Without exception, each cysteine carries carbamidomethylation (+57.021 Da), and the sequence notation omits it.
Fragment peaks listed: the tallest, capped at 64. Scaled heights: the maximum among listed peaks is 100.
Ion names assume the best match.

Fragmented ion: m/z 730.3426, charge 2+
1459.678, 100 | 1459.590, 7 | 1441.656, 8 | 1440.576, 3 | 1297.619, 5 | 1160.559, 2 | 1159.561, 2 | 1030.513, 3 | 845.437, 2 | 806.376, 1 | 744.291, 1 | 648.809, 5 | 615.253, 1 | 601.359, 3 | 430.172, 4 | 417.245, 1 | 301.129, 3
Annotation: 301.13 -> b2; 417.25 -> y3; 430.17 -> b3; 601.36 -> y5; 615.25 -> b5; 648.81 -> y11 2+; 744.29 -> b6; 845.44 -> y7; 1030.51 -> y9; 1159.56 -> y10; 1160.56 -> y10 isotope; 1459.68 -> precursor
First choice: YHEGQEDALELR
Reliability: 0.99
PTMs: none | Chemical formula: C62H94N18O23 | Theoretical neutral mass: 1458.6739 Da | Mass error: -2.2 ppm | Explained intensity: 84% | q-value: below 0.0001 | From protein: Homoserine dehydrogenase (Amuc_1964, B2UNR1) | Species: Akkermansia muciniphila

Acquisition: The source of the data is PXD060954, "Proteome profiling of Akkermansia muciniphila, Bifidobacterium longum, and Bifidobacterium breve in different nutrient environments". The sample was sourced from Akkermansia muciniphila ATCC BAA-835. Recorded for this sample: strain: ATCC BAA-835; treatment: monoculture; medium: BHI base medium; material: cell pellet; time: 24 h. Digestion was done with trypsin. Mass spectrometer used: timsTOF Pro.